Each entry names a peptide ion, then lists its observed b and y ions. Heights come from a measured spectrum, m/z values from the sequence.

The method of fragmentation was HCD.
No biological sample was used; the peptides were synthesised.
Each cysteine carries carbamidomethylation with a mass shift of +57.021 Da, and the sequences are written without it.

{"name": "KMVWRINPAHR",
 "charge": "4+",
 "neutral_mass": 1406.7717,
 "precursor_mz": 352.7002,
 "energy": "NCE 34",
 "mz": [156.593,175.119,240.638,260.143,312.178,351.199,383.215,407.741,432.252,464.763,480.268,525.291,574.825,594.311,707.395],
 "intensity": [8,100,12,2,83,5,25,5,6,14,19,52,25,4,4],
 "ann": ["y2^2","y1","y4^2","b2","y2","b5^2","y3","b6^2","y7^2","b7^2","y4","y8^2","y9^2","y5","y6"]}

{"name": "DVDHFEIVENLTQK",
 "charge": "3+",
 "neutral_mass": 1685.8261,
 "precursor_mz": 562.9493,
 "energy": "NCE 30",
 "mz": [147.113,215.103,275.171,302.177,366.698,372.153,376.219,416.232,428.695,467.188,478.230,489.303,542.751,603.346,614.257,656.314,732.389,736.873,743.299,831.457,856.384,944.541,955.452,1084.495,1198.537,1220.652],
 "intensity": [10,5,11,1,3,7,34,7,3,11,2,14,2,49,11,1,92,10,100,29,100,3,19,4,4,1],
 "ann": ["y1","b2","y2","y5^2","y6^2","b6^2","y3","y7^2","b7^2","b4","b8^2","y4","b9^2","y5","b5","b11^2","y6","y12^2","b6","y7","b7","y8","b8","b9","b10","y10"]}

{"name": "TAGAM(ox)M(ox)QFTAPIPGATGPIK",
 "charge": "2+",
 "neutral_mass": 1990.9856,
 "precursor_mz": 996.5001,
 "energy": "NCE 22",
 "mz": [147.113,357.250,414.271,448.186,515.319,586.356,595.221,723.280,740.430,846.428,853.514,870.348,881.947,910.458,945.976,950.567,971.396,1021.604,1042.433,1122.652,1252.570,1269.720,1397.779,1477.681,1544.814,1578.729,1635.750],
 "intensity": [1,2,8,4,8,2,4,9,100,11,1,20,3,23,1,78,12,32,29,36,50,19,7,3,7,3,1],
 "ann": ["y1","y3","y4","b5","y5","y6","b6","b7","y8","y16^2","y9","b8","y17^2","y18^2","y19^2","y10","b9","y11","b10","y12","b12","y13","y14","b15","y15","b16","b17"]}

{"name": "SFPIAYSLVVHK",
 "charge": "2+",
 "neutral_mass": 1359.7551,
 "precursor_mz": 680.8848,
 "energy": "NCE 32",
 "mz": [147.113,235.108,284.172,332.160,383.240,445.245,458.766,482.309,515.308,516.282,563.835,595.393,637.369,682.425,845.488,916.525,1029.609,1126.662],
 "intensity": [7,15,24,10,14,9,2,9,5,4,100,7,3,23,38,96,23,38],
 "ann": ["y1","b2","y2","b3","y3","b4","y8^2","y4","y9^2","b5","y10^2","y5","y11^2","y6","y7","y8","y9","y10"]}

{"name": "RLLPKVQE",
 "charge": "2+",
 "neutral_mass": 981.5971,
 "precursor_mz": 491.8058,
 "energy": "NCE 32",
 "mz": [148.060,240.668,270.192,276.119,304.716,354.250,375.187,383.277,418.279,480.329,503.282,600.335,608.424,707.493,713.419,835.551],
 "intensity": [5,3,7,32,5,25,6,97,21,14,3,18,100,66,2,3],
 "ann": ["y1","b4^2","b2","y2","b5^2","b6^2","y3","b3","b7^2","b4","y4","y5","b5","b6","y6","b7"]}

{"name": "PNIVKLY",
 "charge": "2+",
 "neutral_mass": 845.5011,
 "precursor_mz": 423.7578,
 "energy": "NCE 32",
 "mz": [182.081,212.103,295.165,325.187,333.221,423.260,424.255,522.329,552.350,665.434,749.456],
 "intensity": [53,100,21,63,9,76,39,33,11,5,19],
 "ann": ["y1","b2","y2","b3","b6^2","y3","b4","y4","b5","b6","y6"]}

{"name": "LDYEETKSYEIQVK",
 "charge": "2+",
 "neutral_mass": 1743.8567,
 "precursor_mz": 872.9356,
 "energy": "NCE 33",
 "mz": [147.113,229.118,246.181,392.182,487.324,616.366,758.880,779.430,816.394,866.462,966.441,994.557,1095.604,1258.547,1353.690,1371.631],
 "intensity": [100,56,85,38,39,30,74,30,36,100,51,68,76,46,41,31],
 "ann": ["y1","b2","y2","b3","y4","y5","y12^2","y6","y13^2","y7","b8","y8","y9","b10","y11","b11"]}

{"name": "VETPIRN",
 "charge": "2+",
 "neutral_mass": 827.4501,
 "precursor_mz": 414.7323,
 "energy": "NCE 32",
 "mz": [229.118,250.153,402.246,499.299,600.346,729.389],
 "intensity": [84,36,21,93,100,34],
 "ann": ["b2","y4^2","y3","y4","y5","y6"]}

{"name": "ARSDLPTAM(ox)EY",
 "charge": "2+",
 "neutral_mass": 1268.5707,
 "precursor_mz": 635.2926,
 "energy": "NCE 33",
 "mz": [182.081,228.146,311.124,315.178,320.674,371.198,406.717,430.204,458.159,480.234,529.196,543.289,544.756,640.341,727.297,741.389,812.426,959.461,1088.504],
 "intensity": [33,4,7,2,5,6,10,100,18,7,3,98,2,6,16,44,90,30,9],
 "ann": ["y1","b2","y2","b3","b6^2","b7^2","b8^2","b4","y3","b9^2","y4","b5","b10^2","b6","y6","b7","b8","b9","b10"]}

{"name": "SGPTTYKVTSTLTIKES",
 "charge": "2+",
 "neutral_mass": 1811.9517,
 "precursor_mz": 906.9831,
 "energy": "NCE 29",
 "mz": [343.161,363.187,444.209,476.271,577.319,607.272,669.351,735.367,834.436,834.956,854.462,863.467,935.483,979.531,1078.599,1123.563,1206.694,1236.647,1337.695,1369.757,1450.779],
 "intensity": [6,85,6,15,18,6,18,6,18,15,100,12,12,12,12,12,12,15,21,9,21],
 "ann": ["b4","y3","b5","y4","y5","b6","b13^2","b7","b8","y15^2","b16^2","y16^2","b9","y9","y10","b11","y11","b12","b13","y12","b14"]}

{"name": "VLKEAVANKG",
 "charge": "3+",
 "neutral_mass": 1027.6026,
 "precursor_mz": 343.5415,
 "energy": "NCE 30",
 "mz": [195.111,204.134,213.160,318.177,389.214,408.732,465.274,488.283,541.334,559.320,688.362,816.457],
 "intensity": [8,88,12,48,100,35,8,22,41,28,56,9],
 "ann": ["y4^2","y2","b2","y3","y4","y8^2","y9^2","y5","b5","y6","y7","y8"]}

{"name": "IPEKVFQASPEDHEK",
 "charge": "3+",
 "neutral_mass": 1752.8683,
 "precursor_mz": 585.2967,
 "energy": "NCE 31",
 "mz": [147.113,211.144,276.155,340.187,377.672,413.214,421.188,457.261,500.777,528.241,594.270,643.804,657.284,707.852,714.419,754.337,772.373,820.899,841.369,912.406,1000.546,1040.464,1187.533,1286.601],
 "intensity": [17,4,3,1,36,21,12,2,3,12,2,1,7,16,2,94,18,100,29,24,3,8,18,8],
 "ann": ["y1","b2","y2","b3","y6^2","y3","y7^2","b8^2","b9^2","y4","y10^2","y11^2","y5","y12^2","b6","y6","y13^2","y14^2","y7","y8","b9","y9","y10","y11"]}

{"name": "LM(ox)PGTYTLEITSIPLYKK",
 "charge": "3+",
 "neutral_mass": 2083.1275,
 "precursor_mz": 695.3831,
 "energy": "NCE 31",
 "mz": [147.113,261.127,275.208,324.708,438.271,475.289,516.249,531.832,551.355,648.408,679.312,761.492,780.360,784.950,835.474,848.524,863.985,893.444,912.511,949.572,1022.486,1062.656,1191.698,1304.782,1405.830],
 "intensity": [5,46,13,2,11,4,1,2,2,87,2,8,6,1,2,23,2,6,100,44,8,22,17,8,7],
 "ann": ["y1","b2","y2","y5^2","y3","y8^2","b5","y9^2","y4","y5","b6","y6","b7","y13^2","y14^2","y7","y15^2","b8","y16^2","y8","b9","y9","y10","y11","y12"]}

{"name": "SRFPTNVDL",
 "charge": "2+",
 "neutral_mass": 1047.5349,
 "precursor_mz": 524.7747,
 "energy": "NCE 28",
 "mz": [132.102,244.140,247.129,346.197,352.180,391.209,401.714,459.227,488.262,589.309,658.341,703.352,802.421,805.409,917.448],
 "intensity": [29,8,66,4,9,13,22,9,2,19,3,100,75,3,63],
 "ann": ["y1","b2","y2","y3","b6^2","b3","b7^2","b8^2","b4","b5","y6","b6","b7","y7","b8"]}